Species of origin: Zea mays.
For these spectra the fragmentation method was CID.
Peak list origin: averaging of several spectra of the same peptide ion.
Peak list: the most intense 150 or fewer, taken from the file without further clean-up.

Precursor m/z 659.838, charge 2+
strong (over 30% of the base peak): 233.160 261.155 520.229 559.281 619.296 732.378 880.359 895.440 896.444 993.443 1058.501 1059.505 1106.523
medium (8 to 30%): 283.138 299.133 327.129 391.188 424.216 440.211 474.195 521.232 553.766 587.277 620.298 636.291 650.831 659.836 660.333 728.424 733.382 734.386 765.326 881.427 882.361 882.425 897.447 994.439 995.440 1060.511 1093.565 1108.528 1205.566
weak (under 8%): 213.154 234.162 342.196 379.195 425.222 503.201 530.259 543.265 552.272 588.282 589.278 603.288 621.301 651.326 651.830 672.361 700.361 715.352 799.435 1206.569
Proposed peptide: LFYYLVESER (0.99)
PTMs: none | Order taken from the database: S8-R10
Fragment matches: y3 = 391.188, y4 = 520.229, y5 = 619.296, y6 = 732.378, y7 = 895.440, y8 = 1058.501, y9 = 1205.566, y9^2 = 603.288, b2 = 261.155, b3 = 424.216, b4 = 587.277, b5 = 700.361, b6 = 799.435, y4-NH3 = 503.201, y6-NH3 = 715.352, a2 = 233.160, a4 = 559.281, a5 = 672.361, p^2 = 659.836, internal-LV = 213.154, internal-YY-CO = 299.133, internal-YY = 327.129, internal-LVE = 342.196, internal-YYL = 440.211, internal-FYY = 474.195, a2 iso1 = 234.162, b3 iso1 = 425.222, y4 iso1 = 521.232, b4 iso1 = 588.282, b4 iso2 = 589.278, y5 iso1 = 620.298, y5 iso2 = 621.301, p^2 iso1 = 660.333, y6 iso1 = 733.382, y6 iso2 = 734.386, y7 iso1 = 896.444, y7 iso2 = 897.447, y8 iso1 = 1059.505, y8 iso2 = 1060.511, y9 iso1 = 1206.569